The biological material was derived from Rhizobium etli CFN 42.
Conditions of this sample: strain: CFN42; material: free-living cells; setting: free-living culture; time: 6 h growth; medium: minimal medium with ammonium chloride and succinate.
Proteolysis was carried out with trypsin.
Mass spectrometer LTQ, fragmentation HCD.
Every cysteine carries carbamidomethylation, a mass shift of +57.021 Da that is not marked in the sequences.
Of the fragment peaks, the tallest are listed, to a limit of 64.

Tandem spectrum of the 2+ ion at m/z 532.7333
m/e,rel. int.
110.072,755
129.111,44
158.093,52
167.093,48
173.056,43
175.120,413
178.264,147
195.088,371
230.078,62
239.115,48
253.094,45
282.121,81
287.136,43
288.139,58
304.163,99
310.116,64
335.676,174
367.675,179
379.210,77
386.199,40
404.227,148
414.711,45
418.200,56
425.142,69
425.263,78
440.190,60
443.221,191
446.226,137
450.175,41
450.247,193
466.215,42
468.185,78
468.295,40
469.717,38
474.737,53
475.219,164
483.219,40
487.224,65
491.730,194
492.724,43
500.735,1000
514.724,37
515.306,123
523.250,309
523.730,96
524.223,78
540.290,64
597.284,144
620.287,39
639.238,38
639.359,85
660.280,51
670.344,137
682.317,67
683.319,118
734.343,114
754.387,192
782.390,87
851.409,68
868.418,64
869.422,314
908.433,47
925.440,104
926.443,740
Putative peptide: DGGTHM[Oxidation]AGFR
Est. probability: 99%
Calculated mass: 1063.4505 Da | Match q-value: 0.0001 | Precursor neutral mass: 1063.452 Da | Order not shown by the fragments: G8-F9
Annotation:
- precursor-CH4SO^2, 500.735
- imm H, 110.072
- y1, 175.120
- y4, 450.247
- y9-CH4SO^2, 443.221
- y6^2, 367.675
- y6-CH4SO^2, 335.676
- y9^2, 475.219
- y5, 597.284
- y6-CH4SO, 670.344
- y6, 734.343
- precursor-H2O^2, 523.730
- b5, 468.185
- precursor-NH3^2, 524.223
- y3, 379.210
- b3, 230.078
- a5, 440.190
- y7^2, 418.200
- y1-NH3, 158.093
- b2, 173.056
- y9-H2O^2, 466.215
- b5-H2O, 450.175
- y7-CH4SO^2, 386.199